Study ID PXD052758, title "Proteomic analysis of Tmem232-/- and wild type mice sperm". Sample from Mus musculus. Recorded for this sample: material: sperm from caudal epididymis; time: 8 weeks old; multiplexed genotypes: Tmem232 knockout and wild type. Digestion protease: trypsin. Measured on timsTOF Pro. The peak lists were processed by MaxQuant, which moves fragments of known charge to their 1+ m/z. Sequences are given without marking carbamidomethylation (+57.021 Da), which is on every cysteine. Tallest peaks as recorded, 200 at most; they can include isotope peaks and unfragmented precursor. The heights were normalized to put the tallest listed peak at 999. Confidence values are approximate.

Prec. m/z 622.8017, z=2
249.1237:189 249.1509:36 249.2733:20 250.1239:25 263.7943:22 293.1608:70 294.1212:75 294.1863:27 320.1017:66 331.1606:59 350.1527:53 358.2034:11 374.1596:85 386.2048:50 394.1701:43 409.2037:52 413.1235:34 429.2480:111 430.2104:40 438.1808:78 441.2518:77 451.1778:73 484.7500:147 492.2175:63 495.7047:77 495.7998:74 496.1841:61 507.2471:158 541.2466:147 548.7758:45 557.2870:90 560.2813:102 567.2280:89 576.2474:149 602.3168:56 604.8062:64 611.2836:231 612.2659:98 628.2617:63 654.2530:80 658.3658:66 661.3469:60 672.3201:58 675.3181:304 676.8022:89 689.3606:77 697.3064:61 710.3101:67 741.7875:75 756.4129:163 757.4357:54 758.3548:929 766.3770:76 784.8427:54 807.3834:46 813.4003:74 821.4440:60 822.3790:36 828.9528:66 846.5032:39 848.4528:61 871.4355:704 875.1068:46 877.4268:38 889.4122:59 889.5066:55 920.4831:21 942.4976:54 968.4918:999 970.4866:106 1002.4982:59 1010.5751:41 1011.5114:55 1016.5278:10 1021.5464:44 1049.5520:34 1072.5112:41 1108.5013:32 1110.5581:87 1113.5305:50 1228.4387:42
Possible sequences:
  EFPLFAMDFK (secure, 99%)
Modified residues: none
Chemical formula: C61H85N11O15S
Calculated monoisotopic mass: 1243.5947 Da
Error: -4.7 ppm
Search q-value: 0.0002
From protein: Cilia and flagella-associated protein 47 (Cfap47, A0A0G2JEB6)
Taxon: Mus musculus
Order not fixed by the main ion series: E1-F2, A6-M7, F9-K10
Labelled peaks:
mz,ion
249.1237,a2
294.1863,y2
350.1527,internal FAM
409.2037,y3
429.2480,internal PLFA
484.7500,y8++
611.2836,y5
675.3181,internal PLFAMD
758.3548,y6
871.4355,y7
968.4918,y8